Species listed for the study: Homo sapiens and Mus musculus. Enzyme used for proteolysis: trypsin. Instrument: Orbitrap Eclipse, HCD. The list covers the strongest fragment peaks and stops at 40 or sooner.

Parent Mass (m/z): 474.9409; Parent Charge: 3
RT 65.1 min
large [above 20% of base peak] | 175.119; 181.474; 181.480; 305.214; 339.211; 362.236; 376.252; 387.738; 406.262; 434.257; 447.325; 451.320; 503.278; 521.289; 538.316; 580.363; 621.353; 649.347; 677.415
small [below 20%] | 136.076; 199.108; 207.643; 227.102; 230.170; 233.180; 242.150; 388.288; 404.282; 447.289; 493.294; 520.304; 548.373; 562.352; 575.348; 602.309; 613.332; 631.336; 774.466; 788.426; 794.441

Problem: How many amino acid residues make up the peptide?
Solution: Peptide length = 7 residues.

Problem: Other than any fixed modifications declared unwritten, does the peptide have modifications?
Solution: The answer is yes: a TMTpro tag on the N-terminus and a TMTpro tag on K7.

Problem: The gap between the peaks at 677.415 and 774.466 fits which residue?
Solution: The gap equals 97.051 and corresponds to proline (P), which has a residue mass of 97.053.

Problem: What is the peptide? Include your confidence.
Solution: (tmtpro)-ESQPPEK(tmtpro)
Certainty: very high

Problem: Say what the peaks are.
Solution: 199.108 internal-PE-CO, 227.102 internal-PE, 305.214 tag ion, 339.211 y3++, 387.738 y4++, 406.262 a1, 434.257 b1, 451.320 y1, 493.294 a2, 503.278 b2-H2O, 521.289 b2, 562.352 y2-H2O, 580.363 y2, 621.353 a3, 631.336 b3-H2O, 649.347 b3, 677.415 y3, 774.466 y4